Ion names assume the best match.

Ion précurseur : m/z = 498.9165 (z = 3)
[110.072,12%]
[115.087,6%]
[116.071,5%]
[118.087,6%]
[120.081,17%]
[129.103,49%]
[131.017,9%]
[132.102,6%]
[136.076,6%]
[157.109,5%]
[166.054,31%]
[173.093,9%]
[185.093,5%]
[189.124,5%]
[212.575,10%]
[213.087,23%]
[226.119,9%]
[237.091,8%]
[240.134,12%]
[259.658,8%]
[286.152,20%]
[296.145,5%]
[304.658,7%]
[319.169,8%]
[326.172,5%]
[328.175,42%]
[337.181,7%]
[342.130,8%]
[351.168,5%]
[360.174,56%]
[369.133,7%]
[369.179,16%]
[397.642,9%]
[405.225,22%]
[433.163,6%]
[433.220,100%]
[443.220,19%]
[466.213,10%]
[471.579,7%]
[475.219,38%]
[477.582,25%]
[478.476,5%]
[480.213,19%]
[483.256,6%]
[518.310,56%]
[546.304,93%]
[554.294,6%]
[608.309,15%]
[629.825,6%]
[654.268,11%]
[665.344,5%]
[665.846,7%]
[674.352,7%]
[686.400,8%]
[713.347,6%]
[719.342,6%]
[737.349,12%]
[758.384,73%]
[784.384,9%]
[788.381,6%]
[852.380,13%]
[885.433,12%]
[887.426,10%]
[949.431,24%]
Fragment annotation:
166.05	y1
237.09	y2
480.21	y4
608.31	y5
304.66	y5²⁺
737.35	y6
369.18	y6²⁺
852.38	y7
949.43	y8
475.22	y8²⁺
286.15	b2
433.22	b3
546.30	b4
758.38	b6
887.43	b7
629.83	b10²⁺
665.34	b11²⁺
173.09	y2-CH4SO
296.15	y5-NH3²⁺
719.34	y6-H2O
337.18	y6-CH4SO²⁺
360.17	y6-H2O²⁺
788.38	y7-CH4SO
885.43	y8-CH4SO
443.22	y8-CH4SO²⁺
466.21	y8-H2O²⁺
405.23	a3
518.31	a4
477.58	precursor-CH4SO³⁺
185.09	internal PD-CO
213.09	internal PD
326.17	internal IPD
342.13	internal PDE
713.35	internal PDEKKD
120.08	F immonium
665.85	b11²⁺ 13C
Rank 1: REFIPDEKKDAM[Oxidation]
Confidence: confident
PTMs: oxidation on M12
Molecular formula: C64H103N17O22S
Theoretical neutral mass: 1493.7184 Da
Cleavages seen: 9 of 11
Species: Homo sapiens
Neutral mass: 1493.728 Da

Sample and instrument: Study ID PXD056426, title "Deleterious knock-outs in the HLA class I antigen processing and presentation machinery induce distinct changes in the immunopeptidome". Sample source (organism): Homo sapiens. The sample: strain: HAP1; material: cultured cells; extract: HLA class I immunopeptides (W6/32 immunoprecipitation). Data were acquired on peptides that had not been treated with a protease. Mass spectrometer Q Exactive HF, fragmentation HCD.